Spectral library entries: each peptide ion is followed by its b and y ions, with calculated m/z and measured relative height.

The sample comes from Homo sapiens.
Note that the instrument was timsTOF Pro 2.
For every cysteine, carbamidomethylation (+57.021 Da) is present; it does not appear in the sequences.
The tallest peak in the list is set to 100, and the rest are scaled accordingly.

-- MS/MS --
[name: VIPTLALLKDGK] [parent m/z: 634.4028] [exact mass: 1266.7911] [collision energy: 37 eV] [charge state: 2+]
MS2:
319.1612=100% y3
447.2562=77% y4
524.3442=48% b5
560.3402=63% y5
595.3813=55% b6
673.4243=53% y6
744.4614=47% y7
857.5455=32% y8
958.5931=28% y9
1055.6459=67% y10
1064.6714=32% b10
1121.6929=48% b11

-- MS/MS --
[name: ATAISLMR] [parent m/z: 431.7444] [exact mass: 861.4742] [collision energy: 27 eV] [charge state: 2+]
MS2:
244.1292=19% b3
419.2435=14% y3
506.2755=100% y4
557.3293=13% b6
619.3596=34% y5
690.3967=79% y6
791.4444=12% y7

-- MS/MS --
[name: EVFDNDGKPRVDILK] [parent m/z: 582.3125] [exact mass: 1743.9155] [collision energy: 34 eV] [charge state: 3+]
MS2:
373.2809=16% y3
420.7687=42% y7 2+
488.3079=43% y4
513.3269=41% y9 2+
587.3763=21% y5
627.8619=55% y11 2+
629.3148=62% b11 2+
685.3754=100% y12 2+
686.8282=48% b12 2+
758.9095=38% y13 2+
808.4437=32% y14 2+
840.5302=35% y7
1025.6466=25% y9
1140.6736=24% y10
1254.7164=24% y11
1257.6222=24% b11

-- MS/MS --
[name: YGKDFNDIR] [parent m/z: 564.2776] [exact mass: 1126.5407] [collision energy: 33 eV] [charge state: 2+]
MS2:
288.2030=28% y2
349.1870=59% b3
464.2140=100% b4
517.2729=54% y4
611.2824=78% b5
664.3413=48% y5
725.3253=16% b6
779.3682=74% y6
840.3522=89% b7
907.4632=58% y7
964.4847=99% y8

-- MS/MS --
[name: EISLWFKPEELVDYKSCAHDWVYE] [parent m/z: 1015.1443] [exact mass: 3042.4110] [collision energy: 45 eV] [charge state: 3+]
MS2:
311.1237=53% y2
330.1660=34% b3
410.1922=83% y3
443.2500=100% b4
629.3293=41% b5
630.3190=27% b10 2+
729.3113=51% y11 2+
776.3978=30% b6
793.9087=53% b13 2+
1079.4250=17% y8
1208.0518=31% y19 2+
1224.5807=34% b20 2+
1294.5521=13% y10
1301.0914=46% y20 2+
1367.1545=47% b22 2+
1401.1494=31% y22 2+

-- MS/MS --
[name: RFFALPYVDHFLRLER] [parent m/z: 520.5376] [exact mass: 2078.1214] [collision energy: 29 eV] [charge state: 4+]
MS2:
451.2452=62% b3
485.7827=65% y7 2+
522.2823=59% b4
592.8304=100% y9 2+
635.3664=44% b5
674.3621=34% y10 2+
722.8884=42% y11 2+
895.4825=40% b7

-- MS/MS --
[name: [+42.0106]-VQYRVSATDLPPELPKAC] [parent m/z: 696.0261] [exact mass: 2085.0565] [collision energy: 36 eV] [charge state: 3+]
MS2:
474.2509=100% b8 2+
570.2919=90% y10 2+
620.8157=94% y11 2+
806.4225=53% b14 2+
846.4468=46% b7
947.4945=34% b8
1139.5765=85% y10
1240.6241=58% y11

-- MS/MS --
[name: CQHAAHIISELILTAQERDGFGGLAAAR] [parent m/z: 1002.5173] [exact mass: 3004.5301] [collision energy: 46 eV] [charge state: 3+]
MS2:
497.1925=17% b4
545.7913=64% y11 2+
568.2296=17% b5
794.4193=44% b14 2+
818.3726=32% b7
819.4471=56% y9
994.5316=34% y19 2+
1038.0476=100% y20 2+
1151.1317=63% y22 2+
1260.6154=48% b11
1359.2278=54% y26 2+
1416.2166=49% b27 2+

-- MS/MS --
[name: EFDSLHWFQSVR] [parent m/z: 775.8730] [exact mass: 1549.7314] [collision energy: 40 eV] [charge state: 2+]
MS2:
274.1874=50% y2
277.1183=36% b2
361.2194=59% y3
392.1452=56% b3
479.1772=63% b4
489.2780=100% y4
592.2613=26% b5
636.3464=44% y5
729.3203=36% b6
822.4257=94% y6
915.3995=33% b7
959.4846=32% y7
1062.4680=21% b8
1072.5687=6% y8
1159.6007=7% y9
1190.5265=21% b9
1274.6277=56% y10

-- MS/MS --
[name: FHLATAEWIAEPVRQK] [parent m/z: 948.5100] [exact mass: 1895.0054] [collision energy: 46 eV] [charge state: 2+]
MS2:
398.2187=90% b3
570.3035=65% b5
627.3937=78% y5
756.4363=100% y6
770.3832=66% b7
827.4734=99% y7
940.5574=52% y8
1069.5465=65% b9
1126.6367=91% y9
1140.5836=91% b10
1326.7164=84% y11
1427.7642=13% y12
1498.8013=91% y13
1611.8854=45% y14
1621.8485=70% b14

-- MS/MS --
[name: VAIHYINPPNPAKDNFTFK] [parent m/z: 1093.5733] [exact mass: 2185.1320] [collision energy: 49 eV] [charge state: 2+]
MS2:
421.2558=81% b4
584.3191=77% b5
697.4032=76% b6
811.4461=100% b7
1375.7004=74% y12
1489.7434=46% y13